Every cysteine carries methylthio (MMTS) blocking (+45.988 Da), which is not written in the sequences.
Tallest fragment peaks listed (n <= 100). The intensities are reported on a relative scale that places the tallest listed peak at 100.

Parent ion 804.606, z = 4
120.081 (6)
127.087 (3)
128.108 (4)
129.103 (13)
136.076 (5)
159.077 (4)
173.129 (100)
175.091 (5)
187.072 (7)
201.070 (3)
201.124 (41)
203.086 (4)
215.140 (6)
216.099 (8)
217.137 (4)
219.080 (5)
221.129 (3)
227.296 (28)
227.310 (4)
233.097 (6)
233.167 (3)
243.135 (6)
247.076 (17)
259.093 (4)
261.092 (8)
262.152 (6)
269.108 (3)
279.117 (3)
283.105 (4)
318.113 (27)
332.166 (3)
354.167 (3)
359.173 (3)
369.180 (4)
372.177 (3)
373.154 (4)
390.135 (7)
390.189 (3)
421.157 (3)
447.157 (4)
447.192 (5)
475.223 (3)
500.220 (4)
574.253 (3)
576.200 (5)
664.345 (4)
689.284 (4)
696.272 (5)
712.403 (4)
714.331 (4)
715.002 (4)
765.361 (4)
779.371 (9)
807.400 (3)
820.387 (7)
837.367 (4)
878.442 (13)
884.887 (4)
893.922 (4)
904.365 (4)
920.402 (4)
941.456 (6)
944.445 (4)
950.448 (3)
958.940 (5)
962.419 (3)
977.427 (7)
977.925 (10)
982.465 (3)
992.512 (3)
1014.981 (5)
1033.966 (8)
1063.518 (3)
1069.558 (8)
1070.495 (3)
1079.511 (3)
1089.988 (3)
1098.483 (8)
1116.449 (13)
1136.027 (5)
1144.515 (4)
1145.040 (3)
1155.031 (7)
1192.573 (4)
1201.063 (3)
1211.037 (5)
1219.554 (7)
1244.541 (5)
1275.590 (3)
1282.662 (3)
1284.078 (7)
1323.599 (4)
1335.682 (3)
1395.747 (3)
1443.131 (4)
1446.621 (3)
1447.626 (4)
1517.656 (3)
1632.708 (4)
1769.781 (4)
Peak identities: 696.272 -> y5 | 904.365 -> y7 | 1116.449 -> y9 | 1244.541 -> y10 | 1446.621 -> y12 | 1517.656 -> y13 | 884.887 -> y15 2+ | 920.402 -> y16 2+ | 977.427 -> y17 2+ | 1033.966 -> y18 2+ | 1098.483 -> y19 2+ | 1155.031 -> y20 2+ | 1219.554 -> y21 2+ | 1284.078 -> y22 2+ | 201.124 -> b2 | 332.166 -> b3 | 447.192 -> b4 | 1769.781 -> b16 | 1211.037 -> y21-NH3 2+ | 500.220 -> b5-H2O | 977.925 -> b18-NH3 2+ | 173.129 -> a2 | 159.077 -> internal-DA-CO | 175.091 -> internal-AM-CO | 187.072 -> internal-DA | 203.086 -> internal-AM | 215.140 -> internal-EL-CO | 219.080 -> internal-MD-CO | 233.097 -> internal-ME-CO | 243.135 -> internal-EL | 247.076 -> internal-MD | 259.093 -> internal-EE | 261.092 -> internal-ME | 269.108 -> internal-HM | 279.117 -> internal-MF | 318.113 -> internal-MDA | 354.167 -> internal-EEL-H2O | 372.177 -> internal-EEL | 390.135 -> internal-MEE | 447.157 -> internal-DAME | 689.284 -> internal-PDHAHM | 120.081 -> imm F | 1447.626 -> y12 13C
Suggested sequence: SLMDAMEELELNAHNAAMKPDHAHMFLC
Match probability: 99%
Modifications: only the fixed ones; Elemental formula: C135H211N37O42S6; Calculated mass: 3214.3837 Da; Explained intensity: 59%; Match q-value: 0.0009; Precursor neutral mass: 3214.395 Da; Termini: one end was not made by the enzyme; Residues whose order the peaks leave open: S1-L2, A5-M6, H14-N15, A17-M18, P20-D21, H22-A23, H24-C28

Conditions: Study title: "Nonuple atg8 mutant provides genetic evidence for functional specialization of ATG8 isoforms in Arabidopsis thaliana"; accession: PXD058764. The sample material stems from Arabidopsis thaliana. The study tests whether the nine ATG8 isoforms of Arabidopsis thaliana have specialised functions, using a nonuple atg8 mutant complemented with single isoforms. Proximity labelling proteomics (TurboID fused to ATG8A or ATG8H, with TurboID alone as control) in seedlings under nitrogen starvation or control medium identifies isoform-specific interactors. The sample: strain: Col-0; material: seedlings, 7-day-old; extract: streptavidin pull-down of biotinylated proteins, on-bead trypsin digest. Cleavage enzyme: trypsin. Spectra from Orbitrap Exploris 480, fragmentation method HCD.